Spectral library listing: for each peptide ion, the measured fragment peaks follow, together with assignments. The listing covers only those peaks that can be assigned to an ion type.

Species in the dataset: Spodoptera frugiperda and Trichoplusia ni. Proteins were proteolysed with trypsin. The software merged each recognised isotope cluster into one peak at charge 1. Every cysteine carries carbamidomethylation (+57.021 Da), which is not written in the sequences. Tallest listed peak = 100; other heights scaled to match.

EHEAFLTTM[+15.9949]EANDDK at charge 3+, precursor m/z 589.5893
110.072 / 62 immonium H
120.081 / 69 immonium F
129.102 / 95 y1-H2O
130.086 / 55 y1-NH3
147.113 / 84 y1
158.092 / 25 AN-CO internal
173.092 / 8 EA-CO internal
183.077 / 8 EA-H2O internal
186.086 / 8 AN internal
187.144 / 8 LT-CO internal
189.087 / 9 y3²⁺
197.128 / 11 LT-H2O internal
201.087 / 13 EA internal
215.139 / 21 LT internal
230.078 / 10 ND internal
239.115 / 10 a2
244.129 / 9 y2-H2O
249.098 / 64 b2-H2O
262.140 / 100 y2
267.109 / 76 b2
277.086 / 14 M[+15.9949]E internal
348.158 / 8 EAF internal
377.163 / 19 y3
378.139 / 47 b3-H2O
396.153 / 47 b3
449.177 / 67 b4-H2O
467.188 / 47 b4
474.182 / 9 y4-NH3
491.210 / 34 y4
562.246 / 61 y5
568.250 / 14 y10-H2O²⁺
586.261 / 20 a5
596.246 / 37 b5-H2O
614.257 / 80 b5
673.278 / 17 y6-H2O
691.290 / 65 y6
727.340 / 35 b6
774.325 / 50 y7-CH4SO
810.379 / 23 b7-H2O
838.324 / 40 y7
875.375 / 23 y8-CH4SO
939.379 / 15 y8
Reliability: firm, 99%

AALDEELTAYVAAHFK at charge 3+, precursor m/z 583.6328
110.072 / 41 immonium H
115.087 / 73 a2
120.081 / 100 immonium F
129.102 / 34 y1-H2O
130.086 / 24 y1-NH3
136.076 / 91 immonium Y
143.082 / 56 b2
147.113 / 35 y1
157.134 / 19 AL-CO internal
181.109 / 3 AH-CO internal
185.129 / 7 AL internal
197.129 / 12 LT-H2O internal
201.124 / 21 LD-CO internal
207.112 / 11 AY-CO internal
209.105 / 5 AH internal
215.139 / 17 LT internal
217.082 / 24 DE-CO internal
229.118 / 32 LD internal
231.096 / 3 EE-CO internal
235.108 / 7 AY internal
241.080 / 5 EE-H2O internal
242.149 / 4 VAA internal
243.135 / 5 EL internal
245.077 / 38 DE internal
259.093 / 19 EE internal
280.140 / 15 AAH internal
285.135 / 13 HF internal
294.181 / 19 y2
300.156 / 5 ALD internal
356.111 / 5 DEE-H2O internal
358.163 / 6 LDE internal
372.175 / 4 EEL internal
374.118 / 42 DEE internal
431.238 / 26 y3
487.206 / 12 LDEE internal
502.279 / 25 y4
573.314 / 54 y5
672.383 / 33 y6
835.446 / 55 y7
906.485 / 43 y8
1007.531 / 49 y9
1120.620 / 12 y10
Reliability: firm, 99%

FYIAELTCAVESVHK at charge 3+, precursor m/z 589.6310
110.072 / 34 immonium H
120.081 / 100 immonium F
129.102 / 13 y1-H2O
130.086 / 10 y1-NH3
133.043 / 10 immonium C(cam)
136.076 / 96 immonium Y
147.113 / 16 y1
266.161 / 16 y2-H2O
283.144 / 75 a2
284.172 / 26 y2
311.138 / 27 b2
314.171 / 22 IAE internal
415.218 / 3 AELT internal
470.272 / 12 y4
581.304 / 5 y5-H2O
599.314 / 15 y5
624.302 / 4 b5
698.383 / 15 y6
769.421 / 19 y7
929.448 / 24 y8
1030.498 / 25 y9
1143.578 / 6 y10
Reliability: firm, 99%

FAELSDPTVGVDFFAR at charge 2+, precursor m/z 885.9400
120.081 / 69 immonium F
158.092 / 4 y1-NH3
175.119 / 31 y1
191.118 / 28 a2
219.113 / 56 b2
246.155 / 4 y2
314.170 / 5 AEL internal
348.155 / 40 b3
540.292 / 30 y4
655.321 / 7 y5
811.408 / 25 y7
910.479 / 10 y8
1011.522 / 9 y9
1090.565 / 8 y10-H2O
1108.577 / 100 y10
1223.605 / 9 y11
1310.639 / 18 y12
1423.719 / 5 y13
Reliability: firm, 99%